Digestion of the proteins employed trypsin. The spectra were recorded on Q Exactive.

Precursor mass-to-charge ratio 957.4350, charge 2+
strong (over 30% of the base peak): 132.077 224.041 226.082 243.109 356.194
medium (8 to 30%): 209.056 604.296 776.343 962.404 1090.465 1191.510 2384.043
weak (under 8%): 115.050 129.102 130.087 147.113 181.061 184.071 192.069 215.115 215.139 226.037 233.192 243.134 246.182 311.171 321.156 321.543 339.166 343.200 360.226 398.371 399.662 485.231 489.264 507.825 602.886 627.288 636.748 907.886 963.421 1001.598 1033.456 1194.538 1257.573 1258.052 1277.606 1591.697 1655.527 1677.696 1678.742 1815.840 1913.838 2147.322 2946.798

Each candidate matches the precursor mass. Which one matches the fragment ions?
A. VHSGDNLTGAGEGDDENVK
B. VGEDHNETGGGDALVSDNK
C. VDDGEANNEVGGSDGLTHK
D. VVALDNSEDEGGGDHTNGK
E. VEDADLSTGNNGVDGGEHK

Answer: A
b and y ions that find a matching peak: 12 for A, 2 for B, 2 for C, 2 for D and 2 for E.

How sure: probable, 90%
Annotation:
y1 147.113
y2 246.182
y3 360.226
y4 489.264
y5 604.296
y7 776.343
y9 962.404
y10 1033.456
y11 1090.465
y12 1191.510
y17 1677.696
y18^2 907.886
y1-H2O 129.102
y1-NH3 130.087
y3-NH3 343.200
precursor 1913.838